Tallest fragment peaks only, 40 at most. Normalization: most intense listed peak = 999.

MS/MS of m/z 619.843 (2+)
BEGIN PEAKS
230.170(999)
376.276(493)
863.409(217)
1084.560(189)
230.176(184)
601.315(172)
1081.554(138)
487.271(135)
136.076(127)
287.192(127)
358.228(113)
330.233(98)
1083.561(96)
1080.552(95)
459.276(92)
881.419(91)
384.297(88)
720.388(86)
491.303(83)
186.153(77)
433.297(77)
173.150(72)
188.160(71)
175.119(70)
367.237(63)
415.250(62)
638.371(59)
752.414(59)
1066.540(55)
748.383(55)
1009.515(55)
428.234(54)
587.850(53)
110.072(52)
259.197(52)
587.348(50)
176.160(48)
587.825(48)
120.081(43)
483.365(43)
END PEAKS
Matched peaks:
ion	m/z
tag ion	230.170
y1	376.276
b6	863.409
b4	601.315
b3	487.271
b1	287.192
b2	358.228
a2	330.233
a3	459.276
a5	720.388
y2	491.303
y3	638.371
y4	752.414
b5	748.383
a1	259.197
imm(F)	120.081
Possible peptides:
1. [TMT6plex]-GAENFDK[TMT6plex] - 99%
Mods: a TMT 6/10/11-plex tag on the N-terminus and a TMT 6/10/11-plex tag on K7; Calculated monoisotopic mass: 1237.6708 Da; Cleavages seen: 6 of 6; From protein: Protein kinase C alpha type (PRKCA, P17252); Species: Homo sapiens; Measured neutral mass: 1237.671 Da

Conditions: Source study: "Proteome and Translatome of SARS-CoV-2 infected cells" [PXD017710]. Organism of origin: Homo sapiens. Proteolytic enzyme: trypsin. The instrument in this experiment was Q Exactive HF; ions were fragmented by HCD.